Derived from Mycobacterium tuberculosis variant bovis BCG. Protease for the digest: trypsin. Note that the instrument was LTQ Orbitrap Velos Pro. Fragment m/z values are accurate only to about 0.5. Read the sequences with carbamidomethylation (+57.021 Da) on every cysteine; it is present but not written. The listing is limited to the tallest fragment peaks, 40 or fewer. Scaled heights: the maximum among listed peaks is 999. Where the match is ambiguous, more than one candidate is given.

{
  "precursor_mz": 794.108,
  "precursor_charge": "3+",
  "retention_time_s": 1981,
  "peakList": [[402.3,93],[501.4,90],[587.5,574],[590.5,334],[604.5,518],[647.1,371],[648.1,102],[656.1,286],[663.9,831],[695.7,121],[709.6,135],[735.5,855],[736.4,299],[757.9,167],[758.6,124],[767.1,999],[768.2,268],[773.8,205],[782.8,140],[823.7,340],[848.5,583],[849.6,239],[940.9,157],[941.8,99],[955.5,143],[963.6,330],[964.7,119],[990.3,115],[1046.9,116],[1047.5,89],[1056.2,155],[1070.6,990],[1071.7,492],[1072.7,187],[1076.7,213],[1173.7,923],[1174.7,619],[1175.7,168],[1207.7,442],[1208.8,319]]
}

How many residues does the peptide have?
Length: 22 residues.

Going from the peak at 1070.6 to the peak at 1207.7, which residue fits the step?
Subtraction gives 137.1, which matches the residue mass of histidine (H) (137.1).

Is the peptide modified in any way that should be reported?
No, none.

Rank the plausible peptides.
{"LRTELASLADHPIDLPHVIGGR": "confident"}

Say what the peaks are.
402.3: y(4), 501.4: y(5), 587.5: y(11)^2+, 604.5: b(11)^2+, 656.1: y(12)^2+, 709.6: b(13)^2+, 735.5: y(7), 736.4: y(7) M+1, 757.9: b(14)-H2O^2+, 767.1: b(14)^2+, 823.7: b(15)^2+, 848.5: y(8), 849.6: y(8) M+1, 940.9: b(17)^2+ or y(18)^2+, 955.5: b(9), 963.6: y(9), 964.7: y(9) M+1, 990.3: b(18)^2+, 1046.9: b(19)^2+, 1056.2: y(20)^2+, 1070.6: b(10), 1071.7: b(10) M+1, 1076.7: y(10), 1173.7: y(11), 1174.7: y(11) M+1, 1207.7: b(11), 1208.8: b(11) M+1

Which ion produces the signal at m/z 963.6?
m/z 963.6 is identified as y(9), representing the last 9 residues (DLPHVIGGR), charge 1+.

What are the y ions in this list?
y4, y5, y7, y8, y9, y10, y11, y12 and y20.

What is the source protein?
L-glutamate gamma-semialdehyde dehydrogenase (rocA1, A0A2I7W5T5), residues 32 to 53.

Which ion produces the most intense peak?
The signal at m/z 767.1 is annotated b(14)^2+: the first 14 residues (LRTELASLADHPID), charge 2+.